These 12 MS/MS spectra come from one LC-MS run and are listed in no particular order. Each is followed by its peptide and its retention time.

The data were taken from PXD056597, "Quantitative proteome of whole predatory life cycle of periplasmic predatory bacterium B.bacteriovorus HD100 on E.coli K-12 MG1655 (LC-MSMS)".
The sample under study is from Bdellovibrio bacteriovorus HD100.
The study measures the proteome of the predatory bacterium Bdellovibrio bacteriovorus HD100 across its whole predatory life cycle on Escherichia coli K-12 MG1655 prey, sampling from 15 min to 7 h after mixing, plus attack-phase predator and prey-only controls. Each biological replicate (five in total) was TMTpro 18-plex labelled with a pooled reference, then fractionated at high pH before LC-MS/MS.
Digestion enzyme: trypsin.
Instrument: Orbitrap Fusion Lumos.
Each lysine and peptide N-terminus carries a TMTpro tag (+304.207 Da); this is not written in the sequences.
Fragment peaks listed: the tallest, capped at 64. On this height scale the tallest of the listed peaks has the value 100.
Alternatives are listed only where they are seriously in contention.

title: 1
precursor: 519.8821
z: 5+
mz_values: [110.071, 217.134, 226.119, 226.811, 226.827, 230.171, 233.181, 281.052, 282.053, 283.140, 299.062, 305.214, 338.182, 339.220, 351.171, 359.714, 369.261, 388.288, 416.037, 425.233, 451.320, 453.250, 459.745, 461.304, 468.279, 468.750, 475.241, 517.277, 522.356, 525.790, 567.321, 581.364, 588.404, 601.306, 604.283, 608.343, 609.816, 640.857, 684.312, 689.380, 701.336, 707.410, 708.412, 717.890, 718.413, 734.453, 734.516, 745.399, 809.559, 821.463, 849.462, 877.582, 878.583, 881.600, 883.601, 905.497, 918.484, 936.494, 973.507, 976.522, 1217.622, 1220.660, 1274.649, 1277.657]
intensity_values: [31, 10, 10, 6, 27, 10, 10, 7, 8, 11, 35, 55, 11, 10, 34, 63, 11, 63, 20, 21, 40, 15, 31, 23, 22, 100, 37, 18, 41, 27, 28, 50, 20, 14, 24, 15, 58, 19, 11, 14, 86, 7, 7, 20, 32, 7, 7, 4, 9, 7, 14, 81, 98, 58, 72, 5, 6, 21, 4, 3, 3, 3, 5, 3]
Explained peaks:
mz,ion
338.182,y2
475.241,y3
604.283,y4
701.336,y5
351.171,y5++
567.321,y6++
640.857,y7++
689.380,y8++
717.890,y9++
468.279,b1
581.364,b2
718.413,b3
359.714,b3++
849.462,b4
425.233,b4++
936.494,b5
468.750,b5++
517.277,b6++
609.816,b8++
684.312,y5-NH3
918.484,b5-H2O
459.745,b5-H2O++
601.306,b8-NH3++
821.463,a4
226.119,int. PQ
283.140,int. PQG
734.453,int. GPFK
110.071,imm H
305.214,intact tag
Peptide: YLHMSPQGPFKPEHYR
ID confidence: firm
Retention time: 57.0 min

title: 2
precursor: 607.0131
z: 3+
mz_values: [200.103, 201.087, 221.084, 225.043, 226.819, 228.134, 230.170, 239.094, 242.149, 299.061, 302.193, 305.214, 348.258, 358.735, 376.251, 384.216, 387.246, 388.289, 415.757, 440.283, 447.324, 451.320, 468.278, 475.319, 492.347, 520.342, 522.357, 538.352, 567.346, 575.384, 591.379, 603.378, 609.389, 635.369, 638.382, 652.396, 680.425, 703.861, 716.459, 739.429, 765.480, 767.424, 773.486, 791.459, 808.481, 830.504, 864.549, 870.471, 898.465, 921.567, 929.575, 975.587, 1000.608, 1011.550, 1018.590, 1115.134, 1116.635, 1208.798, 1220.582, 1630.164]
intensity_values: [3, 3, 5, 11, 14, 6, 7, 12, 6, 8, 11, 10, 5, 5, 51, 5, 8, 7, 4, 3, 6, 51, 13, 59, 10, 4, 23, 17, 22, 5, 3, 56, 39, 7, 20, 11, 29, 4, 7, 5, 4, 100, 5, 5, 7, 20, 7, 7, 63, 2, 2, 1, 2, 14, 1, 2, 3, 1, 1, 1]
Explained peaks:
mz,ion
451.320,y1
522.357,y2
609.389,y3
680.425,y4
808.481,y5
921.567,y6
468.278,b1
567.346,b2
638.382,b3
767.424,b4
898.465,b5
1011.550,b6
591.379,y3-H2O
791.459,y5-NH3
440.283,a1
739.429,a4
870.471,a5
200.103,int. QA
201.087,int. AE
242.149,int. LQ
305.214,intact tag
Peptide: YVAEMLQASAK
ID confidence: firm
Retention time: 77.6 min

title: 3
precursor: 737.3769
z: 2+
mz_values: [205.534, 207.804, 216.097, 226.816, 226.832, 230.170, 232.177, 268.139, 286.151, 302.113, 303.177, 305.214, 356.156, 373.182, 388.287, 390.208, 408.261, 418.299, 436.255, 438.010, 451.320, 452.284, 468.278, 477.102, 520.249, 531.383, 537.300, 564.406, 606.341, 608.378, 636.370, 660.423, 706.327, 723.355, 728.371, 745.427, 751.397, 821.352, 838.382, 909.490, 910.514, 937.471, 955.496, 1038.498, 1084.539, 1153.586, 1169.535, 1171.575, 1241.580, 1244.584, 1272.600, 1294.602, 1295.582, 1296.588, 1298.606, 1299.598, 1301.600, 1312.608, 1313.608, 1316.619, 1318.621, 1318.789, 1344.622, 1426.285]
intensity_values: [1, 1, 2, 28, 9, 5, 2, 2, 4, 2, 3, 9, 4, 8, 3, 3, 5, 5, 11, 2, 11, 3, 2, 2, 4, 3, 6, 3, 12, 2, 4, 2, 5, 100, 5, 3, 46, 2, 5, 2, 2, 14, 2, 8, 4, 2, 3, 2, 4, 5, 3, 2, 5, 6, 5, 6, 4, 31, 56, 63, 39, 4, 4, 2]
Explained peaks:
mz,ion
303.177,y2
390.208,y3
723.355,y5
838.382,y6
1038.498,y8
436.255,b1
537.300,b2
636.370,b3
751.397,b4
937.471,b5
1084.539,b6
1171.575,b7
286.151,y2-NH3
373.182,y3-NH3
520.249,y4-NH3
706.327,y5-NH3
821.352,y6-NH3
408.261,a1
608.378,a3
728.371,p-H2O++
305.214,intact tag
Peptide: MTVDWFSQR
ID confidence: firm
Retention time: 76.8 min

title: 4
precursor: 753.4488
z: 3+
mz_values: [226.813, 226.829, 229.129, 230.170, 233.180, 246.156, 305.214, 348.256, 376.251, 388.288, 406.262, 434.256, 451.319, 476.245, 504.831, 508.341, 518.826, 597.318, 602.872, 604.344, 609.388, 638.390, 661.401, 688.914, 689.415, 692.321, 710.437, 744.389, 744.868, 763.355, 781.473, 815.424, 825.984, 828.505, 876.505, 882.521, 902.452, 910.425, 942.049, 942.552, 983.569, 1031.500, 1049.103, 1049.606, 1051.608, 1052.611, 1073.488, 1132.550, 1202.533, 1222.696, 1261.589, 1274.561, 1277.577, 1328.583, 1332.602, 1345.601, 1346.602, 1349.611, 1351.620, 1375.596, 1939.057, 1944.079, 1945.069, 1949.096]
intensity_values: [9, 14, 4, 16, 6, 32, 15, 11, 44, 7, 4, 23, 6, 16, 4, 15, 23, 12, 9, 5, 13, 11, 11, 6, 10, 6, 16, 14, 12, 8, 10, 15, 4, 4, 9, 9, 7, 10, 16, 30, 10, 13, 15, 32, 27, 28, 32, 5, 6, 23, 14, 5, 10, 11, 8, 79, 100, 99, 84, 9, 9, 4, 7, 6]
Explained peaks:
mz,ion
451.319,y1
508.341,y2
609.388,y3
710.437,y4
781.473,y5
882.521,y6
983.569,y7
1222.696,y10
942.049,y13++
376.251,b1
604.344,b3
518.826,b4++
602.872,b6++
638.390,b7++
688.914,b8++
348.256,a1
305.214,intact tag
689.415,b8++ isotope
942.552,y13++ isotope
Peptide: APMKPAATTATTGK
ID confidence: firm
Likely also present: EYFASETEAR (2+), giving y2 246.156, y4 476.245, b2 597.318, y6 692.321, b3 744.389, y7 763.355, b4 815.424, b5 902.452, y8 910.425, b6 1031.500, y9 1073.488, b7 1132.550, b8 1261.589
Retention time: 49.3 min

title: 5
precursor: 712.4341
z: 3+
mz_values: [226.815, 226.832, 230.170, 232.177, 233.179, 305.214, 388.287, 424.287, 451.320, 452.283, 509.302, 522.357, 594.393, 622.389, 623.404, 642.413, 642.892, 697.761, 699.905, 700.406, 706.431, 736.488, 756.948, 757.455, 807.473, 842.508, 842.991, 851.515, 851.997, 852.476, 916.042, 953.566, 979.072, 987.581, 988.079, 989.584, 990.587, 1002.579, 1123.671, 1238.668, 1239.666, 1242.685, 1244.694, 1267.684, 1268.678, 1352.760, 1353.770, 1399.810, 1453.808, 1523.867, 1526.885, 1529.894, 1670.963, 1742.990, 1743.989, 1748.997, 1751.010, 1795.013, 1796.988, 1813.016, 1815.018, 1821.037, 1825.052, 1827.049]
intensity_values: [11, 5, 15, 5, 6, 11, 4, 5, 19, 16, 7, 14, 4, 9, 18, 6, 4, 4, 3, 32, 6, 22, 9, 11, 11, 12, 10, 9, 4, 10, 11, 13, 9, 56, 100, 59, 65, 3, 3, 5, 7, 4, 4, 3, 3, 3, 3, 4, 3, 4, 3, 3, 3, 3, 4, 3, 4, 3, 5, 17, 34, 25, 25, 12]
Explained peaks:
mz,ion
451.320,y1
522.357,y2
623.404,y3
736.488,y4
851.515,y5
642.413,y6++
757.455,y8++
842.508,y10++
452.283,b1
509.302,b2
622.389,b3
852.476,b5
642.892,b6++
1399.810,b7
700.406,b7++
756.948,b8++
807.473,b9++
842.991,b10++
424.287,a1
594.393,a3
706.431,p-H2O+++
305.214,intact tag
Peptide: FGLTEKDLTAK
ID confidence: firm
Retention time: 69.5 min

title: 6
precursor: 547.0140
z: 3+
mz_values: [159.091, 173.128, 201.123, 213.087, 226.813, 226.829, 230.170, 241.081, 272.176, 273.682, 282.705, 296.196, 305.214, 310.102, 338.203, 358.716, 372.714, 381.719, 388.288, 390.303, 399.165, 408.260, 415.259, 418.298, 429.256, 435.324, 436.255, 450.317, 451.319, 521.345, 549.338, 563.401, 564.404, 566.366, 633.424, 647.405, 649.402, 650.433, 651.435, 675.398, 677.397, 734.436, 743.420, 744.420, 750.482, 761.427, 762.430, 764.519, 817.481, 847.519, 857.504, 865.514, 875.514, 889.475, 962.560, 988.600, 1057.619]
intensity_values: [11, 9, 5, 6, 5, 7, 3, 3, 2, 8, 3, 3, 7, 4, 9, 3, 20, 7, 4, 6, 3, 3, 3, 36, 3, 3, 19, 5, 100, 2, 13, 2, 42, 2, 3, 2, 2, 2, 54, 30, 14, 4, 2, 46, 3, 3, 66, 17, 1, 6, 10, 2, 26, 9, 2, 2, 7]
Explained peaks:
mz,ion
451.319,y1
564.404,y2
282.705,y2++
651.435,y3
764.519,y4
418.298,b1
675.398,b3
762.430,b4
875.514,b5
988.600,b6
633.424,y3-H2O
744.420,b4-H2O
857.504,b5-H2O
1057.619,b7-H2O
390.303,a1
647.405,a3
734.436,a4
847.519,a5
173.128,int. SI-CO
201.123,int. SI
305.214,intact tag
Peptide: IQESILSLK
ID confidence: firm
Retention time: 81.4 min

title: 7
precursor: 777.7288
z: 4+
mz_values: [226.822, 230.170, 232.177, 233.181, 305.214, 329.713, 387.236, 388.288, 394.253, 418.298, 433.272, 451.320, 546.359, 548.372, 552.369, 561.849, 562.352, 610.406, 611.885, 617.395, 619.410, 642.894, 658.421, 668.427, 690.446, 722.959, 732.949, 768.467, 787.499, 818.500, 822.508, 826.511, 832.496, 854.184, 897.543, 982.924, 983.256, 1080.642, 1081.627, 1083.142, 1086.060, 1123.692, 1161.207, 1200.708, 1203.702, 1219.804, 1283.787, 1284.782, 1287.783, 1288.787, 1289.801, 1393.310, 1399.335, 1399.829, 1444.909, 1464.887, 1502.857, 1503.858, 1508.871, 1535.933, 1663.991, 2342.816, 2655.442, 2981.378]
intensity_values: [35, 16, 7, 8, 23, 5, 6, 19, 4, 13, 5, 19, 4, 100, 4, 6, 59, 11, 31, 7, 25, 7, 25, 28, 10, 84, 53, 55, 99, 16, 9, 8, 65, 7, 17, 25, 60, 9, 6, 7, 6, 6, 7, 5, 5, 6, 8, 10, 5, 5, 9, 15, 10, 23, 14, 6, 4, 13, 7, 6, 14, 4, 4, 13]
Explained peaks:
mz,ion
451.320,y1
548.372,y2
619.410,y3
690.446,y4
787.499,y5
394.253,y5++
1219.804,y6
610.406,y6++
1444.909,y9
722.959,y9++
822.508,y11++
897.543,y18+++
418.298,b1
1123.692,b5
562.352,b5++
611.885,b6++
668.427,b7++
1464.887,b8
732.949,b8++
1535.933,b9
768.467,b9++
1663.991,b10
832.496,b10++
1161.207,b14++
854.184,b17+++
658.421,int. PGAK
826.511,int. PGAKPA
305.214,intact tag
Peptide: LTKGDVLEAQPGAKPAAPK
ID confidence: firm
Retention time: 61.5 min

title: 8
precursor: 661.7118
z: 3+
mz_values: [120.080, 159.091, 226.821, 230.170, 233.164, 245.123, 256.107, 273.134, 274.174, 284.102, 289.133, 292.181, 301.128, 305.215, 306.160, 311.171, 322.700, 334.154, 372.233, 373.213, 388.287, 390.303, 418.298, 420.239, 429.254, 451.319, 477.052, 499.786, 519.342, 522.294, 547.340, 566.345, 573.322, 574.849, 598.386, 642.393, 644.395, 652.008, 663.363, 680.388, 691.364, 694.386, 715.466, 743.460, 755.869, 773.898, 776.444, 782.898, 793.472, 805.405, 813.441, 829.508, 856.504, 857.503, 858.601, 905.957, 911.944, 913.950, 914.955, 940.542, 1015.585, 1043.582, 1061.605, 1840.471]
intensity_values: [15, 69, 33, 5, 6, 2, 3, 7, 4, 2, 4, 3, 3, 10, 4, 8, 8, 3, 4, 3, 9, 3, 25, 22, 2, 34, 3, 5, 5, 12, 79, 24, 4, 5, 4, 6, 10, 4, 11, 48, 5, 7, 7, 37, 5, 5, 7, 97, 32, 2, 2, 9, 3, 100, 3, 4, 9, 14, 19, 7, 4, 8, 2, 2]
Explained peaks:
mz,ion
451.319,y1
566.345,y2
680.388,y3
793.472,y4
940.542,y5
418.298,b1
547.340,b2
644.395,b3
743.460,b4
857.503,b5
1043.582,b6
663.363,y3-NH3
776.444,y4-NH3
390.303,a1
519.342,a2
715.466,a4
829.508,a5
1015.585,a6
273.134,int. NW-CO
301.128,int. NW
306.160,int. WF-CO
311.171,int. PVN
334.154,int. WF
120.080,imm F
159.091,imm W
305.215,intact tag
Peptide: IEPVNWFLNDK
ID confidence: firm
Retention time: 88.2 min

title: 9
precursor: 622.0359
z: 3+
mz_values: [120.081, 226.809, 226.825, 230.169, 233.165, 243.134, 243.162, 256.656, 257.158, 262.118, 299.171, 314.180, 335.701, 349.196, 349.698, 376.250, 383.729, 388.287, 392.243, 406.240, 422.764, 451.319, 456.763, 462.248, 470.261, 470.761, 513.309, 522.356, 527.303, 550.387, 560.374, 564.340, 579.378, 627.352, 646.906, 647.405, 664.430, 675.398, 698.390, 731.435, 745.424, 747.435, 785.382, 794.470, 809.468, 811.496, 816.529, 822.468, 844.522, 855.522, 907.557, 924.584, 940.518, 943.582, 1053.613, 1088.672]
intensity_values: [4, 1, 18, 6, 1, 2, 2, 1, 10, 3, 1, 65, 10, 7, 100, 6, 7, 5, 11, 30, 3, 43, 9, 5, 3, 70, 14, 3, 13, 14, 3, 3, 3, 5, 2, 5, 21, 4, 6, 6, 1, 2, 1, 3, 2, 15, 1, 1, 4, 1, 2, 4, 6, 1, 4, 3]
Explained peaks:
mz,ion
451.319,y1
550.387,y2
664.430,y3
811.496,y4
924.584,y5
376.250,b1
513.309,b2
257.158,b2++
627.352,b3
314.180,b3++
698.390,b4
349.698,b4++
406.240,b5++
940.518,b6
470.761,b6++
527.303,b7++
647.405,y3-NH3
794.470,y4-NH3
907.557,y5-NH3
462.248,b6-NH3++
243.134,int. LE
262.118,int. FN
299.171,int. NAL
120.081,imm F
Peptide: AHNALELFNVK
ID confidence: firm
Likely also present: ALGANLVLTEGAK (3+), giving y2 522.356, y3 579.378, b5 731.435, y5 809.468, b6 844.522, b7 943.582
Retention time: 74.5 min

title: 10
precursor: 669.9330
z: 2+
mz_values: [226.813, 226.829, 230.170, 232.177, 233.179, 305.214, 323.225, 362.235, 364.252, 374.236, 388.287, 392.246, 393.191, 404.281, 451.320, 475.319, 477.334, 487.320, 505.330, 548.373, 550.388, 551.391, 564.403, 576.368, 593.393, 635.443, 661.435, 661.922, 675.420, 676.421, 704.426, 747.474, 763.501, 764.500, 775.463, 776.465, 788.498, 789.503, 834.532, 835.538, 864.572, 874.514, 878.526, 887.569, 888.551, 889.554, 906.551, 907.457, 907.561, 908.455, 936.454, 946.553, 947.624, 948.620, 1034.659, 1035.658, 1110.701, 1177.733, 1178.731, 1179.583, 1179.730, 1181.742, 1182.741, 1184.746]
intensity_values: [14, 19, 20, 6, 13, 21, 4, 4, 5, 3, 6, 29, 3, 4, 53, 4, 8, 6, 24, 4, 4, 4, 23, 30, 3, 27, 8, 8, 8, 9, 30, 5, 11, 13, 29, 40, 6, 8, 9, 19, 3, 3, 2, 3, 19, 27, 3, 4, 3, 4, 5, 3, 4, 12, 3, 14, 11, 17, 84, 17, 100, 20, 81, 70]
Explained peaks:
mz,ion
451.320,y1
564.403,y2
635.443,y3
763.501,y4
834.532,y5
947.624,y6
392.246,b1
505.330,b2
576.368,b3
704.426,b4
775.463,b5
888.551,b6
487.320,b2-H2O
364.252,a1
477.334,a2
548.373,a3
747.474,a5
305.214,intact tag
Peptide: SLAQALK
ID confidence: firm
Retention time: 62.6 min

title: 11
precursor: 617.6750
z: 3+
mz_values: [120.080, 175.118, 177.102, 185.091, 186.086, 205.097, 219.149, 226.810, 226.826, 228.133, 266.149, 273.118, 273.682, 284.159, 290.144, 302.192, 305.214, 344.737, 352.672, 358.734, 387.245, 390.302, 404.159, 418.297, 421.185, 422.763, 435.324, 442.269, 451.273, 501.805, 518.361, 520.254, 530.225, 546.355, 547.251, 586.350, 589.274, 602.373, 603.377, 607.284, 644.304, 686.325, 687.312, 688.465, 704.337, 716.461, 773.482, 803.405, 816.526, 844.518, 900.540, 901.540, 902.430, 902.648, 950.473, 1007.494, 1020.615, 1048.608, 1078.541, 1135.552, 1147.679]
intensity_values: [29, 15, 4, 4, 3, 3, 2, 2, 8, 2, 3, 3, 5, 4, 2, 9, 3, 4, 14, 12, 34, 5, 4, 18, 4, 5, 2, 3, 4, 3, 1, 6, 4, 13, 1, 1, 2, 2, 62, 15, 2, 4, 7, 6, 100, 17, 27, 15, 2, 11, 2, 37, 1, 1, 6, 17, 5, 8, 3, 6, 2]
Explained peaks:
mz,ion
175.118,y1
290.144,y2
421.185,y3
520.254,y4
607.284,y5
704.337,y6
352.672,y6++
803.405,y7
950.473,y8
1007.494,y9
1078.541,y10
1135.552,y11
418.297,b1
546.355,b2
603.377,b3
716.461,b4
773.482,b5
844.518,b6
901.540,b7
1048.608,b8
1147.679,b9
273.118,y2-NH3
404.159,y3-NH3
589.274,y5-H2O
686.325,y6-H2O
687.312,y6-NH3
586.350,b3-NH3
390.302,a1
518.361,a2
688.465,a4
816.526,a6
1020.615,a8
177.102,int. GF-CO
185.091,int. PS
186.086,int. QG
205.097,int. GF
228.133,int. GLG
266.149,int. VPS-H2O
284.159,int. VPS
530.225,int. PSVMD
120.080,imm F
305.214,intact tag
Peptide: IQGLGAGFVPSVMDR
ID confidence: firm
Retention time: 83.3 min

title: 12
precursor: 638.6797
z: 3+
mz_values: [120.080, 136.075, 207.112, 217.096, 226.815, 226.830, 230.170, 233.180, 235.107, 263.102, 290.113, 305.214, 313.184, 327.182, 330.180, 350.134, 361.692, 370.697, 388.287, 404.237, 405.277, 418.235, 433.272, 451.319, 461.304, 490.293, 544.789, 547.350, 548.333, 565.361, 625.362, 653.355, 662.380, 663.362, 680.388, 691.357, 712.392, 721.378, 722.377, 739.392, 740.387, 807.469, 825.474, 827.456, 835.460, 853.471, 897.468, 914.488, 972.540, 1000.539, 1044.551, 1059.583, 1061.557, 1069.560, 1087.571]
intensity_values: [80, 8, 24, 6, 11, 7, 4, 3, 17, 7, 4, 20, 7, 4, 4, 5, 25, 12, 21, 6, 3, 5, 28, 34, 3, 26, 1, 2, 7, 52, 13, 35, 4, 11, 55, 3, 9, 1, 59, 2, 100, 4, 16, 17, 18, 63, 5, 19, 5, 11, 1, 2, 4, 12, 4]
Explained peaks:
mz,ion
451.319,y1
565.361,y2
680.388,y3
827.456,y4
914.488,y5
1061.557,y6
433.272,b1
490.293,b2
653.355,b3
740.387,b4
853.471,b5
1000.539,b6
1087.571,b7
547.350,y2-H2O
548.333,y2-NH3
662.380,y3-H2O
663.362,y3-NH3
897.468,y5-NH3
722.377,b4-H2O
835.460,b5-H2O
1069.560,b7-H2O
405.277,a1
625.362,a3
712.392,a4
825.474,a5
972.540,a6
1059.583,a7
207.112,int. FS-CO
217.096,int. FS-H2O
235.107,int. FS
263.102,int. FD
350.134,int. SFD
120.080,imm F
136.075,imm Y
305.214,intact tag
Peptide: QGYSLFSFDNK
ID confidence: firm
Retention time: 80.5 min